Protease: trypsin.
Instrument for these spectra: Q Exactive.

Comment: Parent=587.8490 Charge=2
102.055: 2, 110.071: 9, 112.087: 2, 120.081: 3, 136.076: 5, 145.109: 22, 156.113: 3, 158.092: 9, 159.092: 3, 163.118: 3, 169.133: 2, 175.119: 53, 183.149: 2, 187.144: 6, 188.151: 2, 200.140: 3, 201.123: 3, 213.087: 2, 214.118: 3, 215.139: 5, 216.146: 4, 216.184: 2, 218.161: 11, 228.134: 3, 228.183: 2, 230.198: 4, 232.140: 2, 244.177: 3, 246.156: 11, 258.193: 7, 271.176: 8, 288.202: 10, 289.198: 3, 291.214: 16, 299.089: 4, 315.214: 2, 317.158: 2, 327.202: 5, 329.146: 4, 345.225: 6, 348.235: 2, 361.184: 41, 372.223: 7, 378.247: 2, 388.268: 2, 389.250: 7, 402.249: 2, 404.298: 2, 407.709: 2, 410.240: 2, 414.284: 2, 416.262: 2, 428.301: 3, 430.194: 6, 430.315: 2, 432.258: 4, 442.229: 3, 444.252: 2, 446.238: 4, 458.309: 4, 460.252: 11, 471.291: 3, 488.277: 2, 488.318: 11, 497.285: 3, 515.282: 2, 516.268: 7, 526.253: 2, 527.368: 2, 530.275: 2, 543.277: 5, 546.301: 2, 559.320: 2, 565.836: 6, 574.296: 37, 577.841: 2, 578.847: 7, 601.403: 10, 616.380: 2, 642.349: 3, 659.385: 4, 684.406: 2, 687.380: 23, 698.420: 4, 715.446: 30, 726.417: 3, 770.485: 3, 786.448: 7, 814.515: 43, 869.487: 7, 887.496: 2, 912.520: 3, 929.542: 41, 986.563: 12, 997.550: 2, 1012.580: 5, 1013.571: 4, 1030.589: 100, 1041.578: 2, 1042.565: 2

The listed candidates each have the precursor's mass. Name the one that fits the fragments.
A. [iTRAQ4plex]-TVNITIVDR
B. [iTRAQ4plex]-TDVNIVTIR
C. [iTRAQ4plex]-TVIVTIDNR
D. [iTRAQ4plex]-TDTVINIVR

Chosen: B ([iTRAQ4plex]-TDVNIVTIR). Matches (b and y ions) = 4 for A, 15 for B, 5 for C and 5 for D.

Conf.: confident, 99%
What each peak is:
175.119	y(1)+
814.515	y(7)+
929.542	y(8)+
361.184	b(2)+
574.296	b(4)+
715.446	y(6)+
687.380	b(5)+
145.109	tag ion
218.161	a(1)+
488.318	y(4)+
246.156	b(1)+
460.252	b(3)+
601.403	y(5)+
288.202	y(2)+
158.092	y(1)-NH3+
271.176	y(2)-NH3+
389.250	y(3)+
786.448	b(6)+
372.223	y(3)-NH3+
869.487	b(7)-H2O+
578.847	parent-H2O++
187.144	TI-CO internal
215.139	TI internal
327.202	VNI internal
329.146	DVN internal
659.385	a(5)+
432.258	a(3)+
698.420	y(6)-NH3+
442.229	DVNI internal
214.118	VN internal
228.134	NI internal
912.520	y(8)-NH3+
201.123	VT internal
471.291	y(4)-NH3+
200.140	NI-CO internal
112.087	immonium R-NH3
887.496	b(7)+
546.301	a(4)+